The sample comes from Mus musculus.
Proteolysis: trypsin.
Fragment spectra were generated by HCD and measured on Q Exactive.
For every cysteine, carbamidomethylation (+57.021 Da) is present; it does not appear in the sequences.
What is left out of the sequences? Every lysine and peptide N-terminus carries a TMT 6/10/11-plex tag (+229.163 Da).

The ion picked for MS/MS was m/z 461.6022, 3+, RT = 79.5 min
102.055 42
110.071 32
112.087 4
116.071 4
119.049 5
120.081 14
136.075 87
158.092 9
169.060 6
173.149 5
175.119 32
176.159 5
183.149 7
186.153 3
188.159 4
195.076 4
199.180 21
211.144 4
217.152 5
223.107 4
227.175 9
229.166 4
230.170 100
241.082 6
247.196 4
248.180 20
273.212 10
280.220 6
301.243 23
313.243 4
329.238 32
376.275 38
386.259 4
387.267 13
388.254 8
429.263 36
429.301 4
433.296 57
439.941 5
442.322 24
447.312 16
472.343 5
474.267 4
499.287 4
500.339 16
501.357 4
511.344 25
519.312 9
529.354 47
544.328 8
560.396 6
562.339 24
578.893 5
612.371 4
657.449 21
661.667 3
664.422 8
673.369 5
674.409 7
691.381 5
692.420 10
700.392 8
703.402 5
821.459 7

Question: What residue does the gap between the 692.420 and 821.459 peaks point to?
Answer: Between the peaks lies a gap of 129.039, matching glutamate (E), for which the residue mass is 129.043.

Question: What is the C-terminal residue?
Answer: Lysine [K].

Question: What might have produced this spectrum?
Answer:
  VISYEEGK, probability 99%

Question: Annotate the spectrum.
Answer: 230.170 cleaved tag, 136.075 imm Y, 433.296 y2, 529.354 b3, 102.055 imm E, 376.275 y1, 329.238 b1, 511.344 b3-H2O, 562.339 y3, 442.322 b2, 301.243 a1, 692.420 b4, 664.422 a4, 544.328 y3-H2O, 674.409 b4-H2O, 821.459 b5, 673.369 y4-H2O, 691.381 y4, 217.152 y2²⁺, 501.357 a3

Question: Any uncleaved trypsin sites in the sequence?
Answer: No site was missed.